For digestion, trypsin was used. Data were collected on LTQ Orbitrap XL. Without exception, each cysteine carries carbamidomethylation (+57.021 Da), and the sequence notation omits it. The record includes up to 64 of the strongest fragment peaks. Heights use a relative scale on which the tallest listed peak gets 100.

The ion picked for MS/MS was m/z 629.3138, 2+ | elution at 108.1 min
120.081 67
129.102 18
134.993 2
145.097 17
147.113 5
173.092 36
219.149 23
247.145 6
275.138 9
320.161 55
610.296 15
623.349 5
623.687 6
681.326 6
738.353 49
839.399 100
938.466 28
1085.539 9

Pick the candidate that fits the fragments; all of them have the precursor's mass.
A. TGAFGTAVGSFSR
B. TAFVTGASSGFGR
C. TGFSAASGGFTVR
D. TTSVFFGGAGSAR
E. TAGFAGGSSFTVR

B, peptide TAFVTGASSGFGR. b and y ions that find a matching peak: 0 for A, 8 for B, 0 for C, 0 for D and 2 for E.

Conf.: almost certain
Matched peaks: 839.399: y9, 120.081: imm F, 320.161: b3, 738.353: y8, 173.092: b2, 938.466: y10, 219.149: FV-CO internal, 145.097: a2, 610.296: y6, 1085.539: y11, 681.326: y7, 247.145: FV internal